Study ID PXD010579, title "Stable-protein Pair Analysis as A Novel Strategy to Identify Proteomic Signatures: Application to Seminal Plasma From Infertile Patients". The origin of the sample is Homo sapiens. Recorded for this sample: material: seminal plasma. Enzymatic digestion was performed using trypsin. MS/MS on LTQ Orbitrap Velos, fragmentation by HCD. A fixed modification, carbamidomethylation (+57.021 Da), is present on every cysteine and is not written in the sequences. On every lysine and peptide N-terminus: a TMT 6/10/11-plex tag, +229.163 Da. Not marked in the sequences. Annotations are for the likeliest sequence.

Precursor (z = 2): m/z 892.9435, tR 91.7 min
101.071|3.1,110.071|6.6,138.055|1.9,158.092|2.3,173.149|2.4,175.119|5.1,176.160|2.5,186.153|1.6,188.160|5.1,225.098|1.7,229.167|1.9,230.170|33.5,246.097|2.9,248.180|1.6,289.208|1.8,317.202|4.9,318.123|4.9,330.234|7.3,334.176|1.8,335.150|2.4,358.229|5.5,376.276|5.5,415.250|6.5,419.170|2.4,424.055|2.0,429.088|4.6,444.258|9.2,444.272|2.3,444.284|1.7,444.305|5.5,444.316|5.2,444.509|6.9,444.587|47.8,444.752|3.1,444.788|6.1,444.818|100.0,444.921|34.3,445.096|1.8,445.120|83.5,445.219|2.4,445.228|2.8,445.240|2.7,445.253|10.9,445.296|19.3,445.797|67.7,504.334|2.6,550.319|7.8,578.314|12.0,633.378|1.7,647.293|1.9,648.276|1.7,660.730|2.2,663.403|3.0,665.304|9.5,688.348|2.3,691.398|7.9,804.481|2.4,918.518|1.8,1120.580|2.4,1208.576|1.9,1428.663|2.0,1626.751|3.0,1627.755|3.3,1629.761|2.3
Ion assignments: 175.119 y1 +R, 335.150 y2 +C, 665.304 y5 +QTT, 358.229 b1 +Q, 415.250 b2 +G, 578.314 b3 +Y, 691.398 b4 +I, 804.481 b5 +L, 918.518 b6 +N, 1120.580 b8 +SD, 158.092 y1-NH3, 318.123 y2-NH3, 419.170 y3-NH3, 647.293 y5-H2O, 648.276 y5-NH3, 330.234 a1, 550.319 a3, 663.403 a4, 101.071 Imm-Q, 230.170 tag ion
First choice: QGYILNSDQTTCR
Match probability: 90%
Elemental formula: C71[13C]4H122N21[15N]O26S; Monoisotopic mass: 1783.8726 Da; Precursor mass error: -0.1 ppm; Share of listed intensity explained: 20%; Cleavages seen: 9 of 12; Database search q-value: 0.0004; Protein match: Matrilin-2 (MATN2, O00339); Protein positions: 266-278; Observed mass: 1783.872 Da; Order taken from the database: S7-D8, Q9-T11